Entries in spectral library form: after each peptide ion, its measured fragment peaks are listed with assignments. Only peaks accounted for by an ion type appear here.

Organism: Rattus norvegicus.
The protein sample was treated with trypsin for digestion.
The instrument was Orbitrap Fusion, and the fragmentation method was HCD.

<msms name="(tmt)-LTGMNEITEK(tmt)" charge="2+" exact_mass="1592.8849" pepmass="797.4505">
<mz_array>216.10 226.08 230.17 244.09 315.26 343.25 357.18 375.13 376.28 404.16 416.31 432.15 444.30 473.33 487.31 501.32 505.32 604.37 606.37 632.36 718.41 719.45 746.41 788.45 788.94 830.48 847.45 848.49 857.44 875.45 960.54 962.54 988.53 1071.57 1089.58 1093.58 1150.60 1218.62 1251.64</mz_array>
<intensity_array>0.015 0.017 1.000 0.042 0.235 0.245 0.015 0.016 0.255 0.022 0.037 0.027 0.126 0.021 0.018 0.179 0.123 0.084 0.217 0.120 0.040 0.105 0.176 0.023 0.018 0.026 0.158 0.040 0.015 0.309 0.043 0.056 0.099 0.015 0.046 0.017 0.047 0.037 0.077</intensity_array>
<ion>"int NE-CO" "int NE-H2O" "intact tag" "int NE" "a1" "b1" "int NEI" "int MNE" "y1" "int TGMN" "a2" "int GMNE" "b2" "a3" "y2-H2O" "b3" "y2" "a4" "y3" "b4" "a5" "y4" "b5" "precursor-H2O(2+)" "precursor-NH3(2+)" "y5-H2O" "a6" "y5" "b6-H2O" "b6" "a7" "y6" "b7" "b8-H2O" "b8" "y7" "y8" "b9" "y9"</ion>
</msms>
ID confidence: confident

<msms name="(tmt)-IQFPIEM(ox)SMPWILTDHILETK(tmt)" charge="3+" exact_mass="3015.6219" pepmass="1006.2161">
<mz_array>120.08 159.09 183.15 211.14 223.16 230.17 251.15 253.09 256.14 284.14 315.26 340.19 343.25 354.14 366.18 376.28 397.22 443.32 467.22 471.31 477.32 510.31 590.39 606.37 618.38 715.43 719.45 800.52 828.52 832.53 929.57 957.56 969.59 1040.59 1127.63 1185.67 1191.63 1258.67 1298.75</mz_array>
<intensity_array>0.150 0.101 0.182 0.115 0.106 1.000 0.053 0.106 0.370 0.482 0.172 0.141 0.374 0.117 0.093 0.362 0.130 0.123 0.161 0.648 0.315 0.066 0.263 0.257 0.694 0.070 0.640 0.080 0.290 0.197 0.063 0.427 0.103 0.083 0.165 0.061 0.053 0.117 0.072</intensity_array>
<ion>"immonium F" "immonium W" "int PI-CO" "int PI" "int HI-CO" "intact tag" "int HI" "int DH" "int PW-CO" "int PW" "a1" "int PIE" "b1" "int TDH" "int DHI" "y1" "int PWI" "a2" "int LTDH" "b2" "y2" "int PWIL" "a3" "y3" "b3" "b4" "y4" "a5" "b5" "y5" "a6" "b6" "y6" "b7-CH4SO" "b8-CH4SO" "y8" "b8" "b9-CH4SO" "y9"</ion>
</msms>
ID confidence: fairly confident
Other possibilities: (tmt)-IQFPIEMSM(ox)PWILTDHILETK(tmt) (doubtful)

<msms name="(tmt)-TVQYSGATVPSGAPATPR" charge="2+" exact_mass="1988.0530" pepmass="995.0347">
<mz_array>169.10 175.12 230.17 242.11 252.13 255.15 270.14 272.17 303.22 313.15 331.22 356.19 402.29 410.20 430.29 524.28 530.35 541.31 558.35 693.41 721.41 756.41 808.44 853.45 865.46 936.50 952.53 1019.54 1037.54 1118.60 1181.63 1268.66</mz_array>
<intensity_array>0.137 0.142 1.000 0.155 0.114 0.481 0.187 0.262 0.407 0.204 0.918 0.112 0.265 0.118 0.476 0.108 0.169 0.149 0.520 0.174 0.154 0.078 0.179 0.268 0.213 0.221 0.090 0.109 0.227 0.151 0.117 0.210</intensity_array>
<ion>"int AP" "y1" "intact tag" "int PSG" "int PAT-H2O" "y2-NH3" "int PAT" "y2" "a1" "int PSGA" "b1" "y3-NH3" "a2" "int PSGAP" "b2" "y5-NH3" "a3" "y5" "b3" "a4" "b4" "y8" "b5" "y9" "b6" "b7" "y10" "b8-H2O" "b8" "b9-H2O" "y13" "y14"</ion>
</msms>
ID confidence: confident